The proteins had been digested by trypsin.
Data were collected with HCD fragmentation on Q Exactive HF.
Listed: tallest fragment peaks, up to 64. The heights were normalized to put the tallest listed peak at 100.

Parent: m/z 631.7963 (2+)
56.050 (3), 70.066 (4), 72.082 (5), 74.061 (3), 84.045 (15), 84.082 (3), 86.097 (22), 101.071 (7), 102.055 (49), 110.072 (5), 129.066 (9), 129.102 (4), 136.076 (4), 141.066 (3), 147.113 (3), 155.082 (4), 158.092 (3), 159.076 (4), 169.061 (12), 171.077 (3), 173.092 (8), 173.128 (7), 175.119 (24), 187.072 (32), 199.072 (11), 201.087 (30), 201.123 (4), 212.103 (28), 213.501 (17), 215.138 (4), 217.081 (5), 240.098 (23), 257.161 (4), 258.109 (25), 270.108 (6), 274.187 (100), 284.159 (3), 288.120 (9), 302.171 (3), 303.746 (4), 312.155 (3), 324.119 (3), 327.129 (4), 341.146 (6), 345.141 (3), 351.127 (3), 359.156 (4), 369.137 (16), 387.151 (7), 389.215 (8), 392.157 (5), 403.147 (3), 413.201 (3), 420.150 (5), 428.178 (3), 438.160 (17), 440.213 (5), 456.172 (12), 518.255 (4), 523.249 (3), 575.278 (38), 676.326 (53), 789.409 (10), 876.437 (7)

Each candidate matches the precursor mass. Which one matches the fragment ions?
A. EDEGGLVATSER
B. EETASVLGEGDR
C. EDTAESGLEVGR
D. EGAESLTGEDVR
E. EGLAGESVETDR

Option D, EGAESLTGEDVR.

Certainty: high
Peak identities: 72.082 (imm V) | 74.061 (imm T) | 84.045 (imm E-H2O) | 86.097 (imm L/I) | 101.071 (internal GA-CO) | 102.055 (a1) | 129.066 (internal GA) | 158.092 (y1-NH3) | 159.076 (a2) | 169.061 (b2-H2O) | 173.092 (internal AE-CO) | 173.128 (internal SL-CO) | 175.119 (y1) | 187.072 (b2) | 199.072 (internal ES-H2O) | 201.087 (internal AE) | 201.123 (internal SL) | 215.138 (internal LT) | 217.081 (internal ES) | 240.098 (b3-H2O) | 257.161 (y2-NH3) | 258.109 (b3) | 270.108 (internal AES-H2O) | 274.187 (y2) | 284.159 (internal SLT-H2O) | 288.120 (internal AES) | 302.171 (internal SLT) | 345.141 (internal GAES) | 359.156 (a4) | 369.137 (b4-H2O) | 387.151 (b4) | 389.215 (y3) | 403.147 (internal TGED) | 456.172 (b5-H2O) | 518.255 (y4) | 575.278 (y5) | 676.326 (y6) | 789.409 (y7) | 876.437 (y8)